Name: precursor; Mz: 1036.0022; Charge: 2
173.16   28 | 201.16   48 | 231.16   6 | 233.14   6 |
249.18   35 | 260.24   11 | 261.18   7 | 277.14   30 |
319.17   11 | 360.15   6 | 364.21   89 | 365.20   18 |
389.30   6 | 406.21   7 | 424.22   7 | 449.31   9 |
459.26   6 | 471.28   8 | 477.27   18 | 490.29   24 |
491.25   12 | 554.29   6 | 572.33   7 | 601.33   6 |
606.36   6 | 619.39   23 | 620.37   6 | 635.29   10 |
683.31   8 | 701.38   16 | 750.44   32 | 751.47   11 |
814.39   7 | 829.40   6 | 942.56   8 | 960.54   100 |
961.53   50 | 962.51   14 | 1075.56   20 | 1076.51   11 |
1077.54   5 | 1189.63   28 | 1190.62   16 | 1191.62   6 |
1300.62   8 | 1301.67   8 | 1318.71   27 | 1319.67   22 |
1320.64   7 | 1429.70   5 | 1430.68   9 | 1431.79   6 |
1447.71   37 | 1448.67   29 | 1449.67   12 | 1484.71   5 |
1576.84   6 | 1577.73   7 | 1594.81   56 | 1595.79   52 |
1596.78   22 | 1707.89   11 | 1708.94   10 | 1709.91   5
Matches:
1. TVYIFEENDPIMETEIK: firm, 99%
Modifications: none
Molecular formula: C93H143N19O32S
Precursor mass error: +1.5 ppm
Intensity explained: 74%
Backbone bonds with an ion: 13 of 16
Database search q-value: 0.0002
Measured neutral mass: 2069.990 Da
Stretches of unproven order: T1-V2, P10-I11, I16-K17
Peak identities:
- 173.16: a2
- 201.16: b2
- 260.24: y2
- 364.21: b3
- 365.20: b3 iso1
- 389.30: y3
- 449.31: a4
- 459.26: b4-H2O
- 477.27: b4
- 490.29: y4
- 601.33: y5-H2O
- 606.36: b5-H2O
- 619.39: y5
- 620.37: y5 iso1
- 750.44: y6
- 751.47: y6 iso1
- 942.56: y8-H2O
- 960.54: y8
- 961.53: y8 iso1
- 1075.56: y9
- 1076.51: y9 iso1
- 1189.63: y10
- 1300.62: y11-H2O
- 1318.71: y11
- 1319.67: y11 iso1
- 1429.70: y12-H2O
- 1430.68: y12-NH3
- 1431.79: y12-NH3 iso1
- 1447.71: y12
- 1448.67: y12 iso1
- 1576.84: y13-H2O
- 1577.73: y13-NH3
- 1594.81: y13
- 1595.79: y13 iso1
- 1707.89: y14
- 1708.94: y14 iso1

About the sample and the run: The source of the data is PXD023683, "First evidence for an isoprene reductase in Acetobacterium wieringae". Conditions of this sample: organism: enrichment culture (Acetobacterium wieringae and Comamonas sp.); material: cells; medium: H2/bicarbonate minimal medium; treatment: no isoprene; time: 10 days. Digestion was done with trypsin. The measurements used Orbitrap Fusion Lumos as the mass spectrometer and HCD for fragmentation. The fragment scans are low resolution (about ±0.5 m/z).